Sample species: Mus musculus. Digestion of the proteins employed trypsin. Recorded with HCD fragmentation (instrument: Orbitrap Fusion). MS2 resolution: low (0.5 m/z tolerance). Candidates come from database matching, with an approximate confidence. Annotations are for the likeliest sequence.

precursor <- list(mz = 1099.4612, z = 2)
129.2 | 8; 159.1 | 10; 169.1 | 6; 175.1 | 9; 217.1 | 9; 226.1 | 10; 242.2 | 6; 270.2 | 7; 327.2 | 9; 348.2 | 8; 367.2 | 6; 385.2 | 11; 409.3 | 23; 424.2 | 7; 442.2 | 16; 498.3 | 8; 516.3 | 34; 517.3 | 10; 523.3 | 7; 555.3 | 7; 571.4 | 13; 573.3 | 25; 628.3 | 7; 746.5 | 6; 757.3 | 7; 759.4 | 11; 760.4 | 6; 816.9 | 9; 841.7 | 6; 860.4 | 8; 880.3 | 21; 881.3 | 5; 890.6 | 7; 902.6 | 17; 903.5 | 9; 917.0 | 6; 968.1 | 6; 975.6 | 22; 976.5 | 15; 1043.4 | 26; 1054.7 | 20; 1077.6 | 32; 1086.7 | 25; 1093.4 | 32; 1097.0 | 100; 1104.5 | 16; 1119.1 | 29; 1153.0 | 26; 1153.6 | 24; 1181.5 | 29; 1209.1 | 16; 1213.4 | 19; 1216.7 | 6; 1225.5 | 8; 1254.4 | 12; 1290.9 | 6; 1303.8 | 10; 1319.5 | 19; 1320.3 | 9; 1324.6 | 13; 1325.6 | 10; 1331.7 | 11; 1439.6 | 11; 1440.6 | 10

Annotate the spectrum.
y3 (348.2) | y5 (516.3) | y6 (573.3) | y7 (759.4) | b4 (442.2) | b5 (571.4) | b8 (860.4) | b9 (975.6) | b10 (1104.5) | b12 (1324.6) | b13 (1439.6) | b16++ (890.6) | y5-H2O (498.3) | y6-H2O (555.3) | b4-H2O (424.2) | imm W (159.1) | y5 isotope (517.3) | y7 isotope (760.4) | b9 isotope (976.5) | b12 isotope (1325.6) | b13 isotope (1440.6)

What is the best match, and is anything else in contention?
#1 ARDVESSDDEGYDWGPATDL (prob. 99%)

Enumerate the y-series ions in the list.
y3, y5, y6 and y7.

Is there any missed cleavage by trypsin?
Missed cleavage count: 1; located after R2.

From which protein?
Tight junction protein ZO-3 (Tjp3, Q9QXY1), residues 886 to 905.

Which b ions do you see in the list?
b4, b5, b8, b9, b10, b12, b13 and b16.